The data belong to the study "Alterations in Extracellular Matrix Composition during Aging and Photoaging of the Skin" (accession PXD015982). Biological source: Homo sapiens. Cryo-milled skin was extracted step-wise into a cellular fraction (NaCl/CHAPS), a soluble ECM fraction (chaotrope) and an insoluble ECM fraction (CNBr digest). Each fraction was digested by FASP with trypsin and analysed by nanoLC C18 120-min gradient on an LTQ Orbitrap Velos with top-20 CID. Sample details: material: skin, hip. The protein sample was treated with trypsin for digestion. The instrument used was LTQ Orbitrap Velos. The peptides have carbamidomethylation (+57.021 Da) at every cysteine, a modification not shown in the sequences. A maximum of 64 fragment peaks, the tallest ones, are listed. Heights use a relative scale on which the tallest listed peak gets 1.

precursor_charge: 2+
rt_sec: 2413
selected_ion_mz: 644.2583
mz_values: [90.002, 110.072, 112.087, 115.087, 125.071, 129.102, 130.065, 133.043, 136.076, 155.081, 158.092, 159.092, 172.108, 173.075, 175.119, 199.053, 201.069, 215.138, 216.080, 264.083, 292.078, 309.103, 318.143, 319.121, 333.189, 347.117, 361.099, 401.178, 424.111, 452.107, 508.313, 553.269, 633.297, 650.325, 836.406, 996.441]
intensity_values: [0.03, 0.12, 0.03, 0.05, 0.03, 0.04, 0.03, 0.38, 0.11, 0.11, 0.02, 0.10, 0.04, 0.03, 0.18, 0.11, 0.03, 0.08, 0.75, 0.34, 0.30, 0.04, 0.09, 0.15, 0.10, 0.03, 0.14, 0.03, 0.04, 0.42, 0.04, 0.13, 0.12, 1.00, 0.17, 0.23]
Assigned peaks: 175.119 -> y(1); 333.189 -> y(3); 553.269 -> y(5); 650.325 -> y(6); 836.406 -> y(7); 996.441 -> y(8); 292.078 -> b(2); 452.107 -> b(3); 158.092 -> y(1)-NH3; 633.297 -> y(6)-NH3; 133.043 -> a(1); 264.083 -> a(2); 424.111 -> a(3); 155.081 -> PG internal; 318.143 -> PGY internal; 319.121 -> CW-CO internal; 347.117 -> CW internal; 112.087 -> Imm-R-NH3; 136.076 -> Imm-Y; 159.092 -> Imm-W
Leading candidate: CMCWPGYTGR (0.99)
Molecular formula: C54H78N16O15S3
Monoisotopic mass: 1286.4995 Da
Explained intensity: 72%
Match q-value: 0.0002
Protein's organism: Homo sapiens